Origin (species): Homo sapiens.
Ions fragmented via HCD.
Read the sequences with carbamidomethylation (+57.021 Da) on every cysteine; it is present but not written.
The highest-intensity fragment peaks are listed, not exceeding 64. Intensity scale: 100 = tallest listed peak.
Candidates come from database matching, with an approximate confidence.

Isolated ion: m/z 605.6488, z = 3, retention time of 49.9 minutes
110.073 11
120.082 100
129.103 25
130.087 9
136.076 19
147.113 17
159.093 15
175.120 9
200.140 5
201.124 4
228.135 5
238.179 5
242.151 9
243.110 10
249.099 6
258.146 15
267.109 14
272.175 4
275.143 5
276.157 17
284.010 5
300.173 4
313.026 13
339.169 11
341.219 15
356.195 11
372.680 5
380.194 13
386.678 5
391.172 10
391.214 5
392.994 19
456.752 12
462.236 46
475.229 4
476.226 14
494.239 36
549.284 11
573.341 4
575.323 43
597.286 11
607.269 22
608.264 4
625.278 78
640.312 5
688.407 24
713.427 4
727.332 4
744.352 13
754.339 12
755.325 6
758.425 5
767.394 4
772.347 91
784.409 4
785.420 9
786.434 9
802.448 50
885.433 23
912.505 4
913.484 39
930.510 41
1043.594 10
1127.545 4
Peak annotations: 147.11 = y1 | 276.16 = y2 | 462.24 = y3 | 575.32 = y4 | 688.41 = y5 | 802.45 = y6 | 930.51 = y7 | 1043.59 = y8 | 267.11 = b2 | 380.19 = b3 | 494.24 = b4 | 625.28 = b5 | 772.35 = b6 | 386.68 = b6++ | 885.43 = b7 | 1127.55 = b9 | 129.10 = y1-H2O | 130.09 = y1-NH3 | 258.15 = y2-H2O | 785.42 = y6-NH3 | 912.51 = y7-H2O | 913.48 = y7-NH3 | 456.75 = y7-H2O++ | 249.10 = b2-H2O | 476.23 = b4-H2O | 607.27 = b5-H2O | 754.34 = b6-H2O | 755.33 = b6-NH3 | 597.29 = a5 | 744.35 = a6 | 200.14 = int(LN-CO) | 228.14 = int(LN) | 242.15 = int(IQ) | 243.11 = int(QN) | 272.18 = int(LW-CO) | 300.17 = int(LW) | 341.22 = int(NLL) | 356.20 = int(IQN) | 110.07 = imm. H | 120.08 = imm. F | 159.09 = imm. W
Ranked matches:
#1 EHLNMFIQNLLWEK 99%
Monoisotopic mass: 1813.9185 Da
Precursor error: +3.3 ppm
Bond coverage: 12 of 13